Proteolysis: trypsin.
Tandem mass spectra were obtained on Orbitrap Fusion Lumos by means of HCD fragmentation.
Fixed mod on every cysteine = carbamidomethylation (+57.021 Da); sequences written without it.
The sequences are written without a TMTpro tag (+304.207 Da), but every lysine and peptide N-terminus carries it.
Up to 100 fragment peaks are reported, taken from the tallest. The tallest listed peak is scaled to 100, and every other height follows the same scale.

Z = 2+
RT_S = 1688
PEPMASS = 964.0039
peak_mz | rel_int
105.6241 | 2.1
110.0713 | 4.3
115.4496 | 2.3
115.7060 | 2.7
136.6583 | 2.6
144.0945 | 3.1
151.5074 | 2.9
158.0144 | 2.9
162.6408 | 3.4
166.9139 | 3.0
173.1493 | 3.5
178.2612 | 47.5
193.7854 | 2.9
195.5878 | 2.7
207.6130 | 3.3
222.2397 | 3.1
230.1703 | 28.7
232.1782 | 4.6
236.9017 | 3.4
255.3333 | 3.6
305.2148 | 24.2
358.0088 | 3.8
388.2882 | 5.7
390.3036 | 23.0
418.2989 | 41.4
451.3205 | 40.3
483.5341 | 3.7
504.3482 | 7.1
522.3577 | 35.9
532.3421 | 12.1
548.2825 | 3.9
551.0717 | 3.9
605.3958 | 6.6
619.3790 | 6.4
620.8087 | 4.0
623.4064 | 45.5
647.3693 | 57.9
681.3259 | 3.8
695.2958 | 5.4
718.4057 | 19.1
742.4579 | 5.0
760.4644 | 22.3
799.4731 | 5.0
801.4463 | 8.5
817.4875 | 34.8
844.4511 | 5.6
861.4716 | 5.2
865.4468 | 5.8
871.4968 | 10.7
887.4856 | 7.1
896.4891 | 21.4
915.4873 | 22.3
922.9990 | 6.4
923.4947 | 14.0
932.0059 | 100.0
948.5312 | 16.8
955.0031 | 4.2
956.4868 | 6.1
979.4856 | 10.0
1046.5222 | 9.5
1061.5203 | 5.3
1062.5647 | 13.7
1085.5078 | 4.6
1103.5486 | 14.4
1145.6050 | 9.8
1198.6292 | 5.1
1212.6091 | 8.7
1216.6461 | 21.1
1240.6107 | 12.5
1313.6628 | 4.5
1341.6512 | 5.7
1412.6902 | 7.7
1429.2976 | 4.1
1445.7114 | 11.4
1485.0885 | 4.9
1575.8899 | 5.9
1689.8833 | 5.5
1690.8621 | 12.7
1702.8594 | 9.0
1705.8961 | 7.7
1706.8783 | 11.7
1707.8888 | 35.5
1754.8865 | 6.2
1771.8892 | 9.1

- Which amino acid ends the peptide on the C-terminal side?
  K, lysine.

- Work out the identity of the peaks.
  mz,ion
451.3205,y1
522.3577,y2
623.4064,y3
760.4644,y4
817.4875,y5
948.5312,y6
1062.5647,y7
418.2989,b1
532.3421,b2
647.3693,b3
718.4057,b4
865.4468,b5
979.4856,b6
605.3958,y3-18
742.4579,y4-18
799.4731,y5-18
1145.6050,y8-64
1216.6461,y9-64
1445.7114,y11-64
801.4463,b5-64
915.4873,b6-64
1046.5222,b7-64
1103.5486,b8-64
1240.6107,b9-64
1341.6512,b10-64
1412.6902,b11-64
390.3036,a1
504.3482,a2
619.3790,a3
932.0059,precursor-64^2+
955.0031,precursor-18^2+
110.0713,imm. H
305.2148,intact tag

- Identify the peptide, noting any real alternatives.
  INDAM(+15.99)NMGHTAK, 99%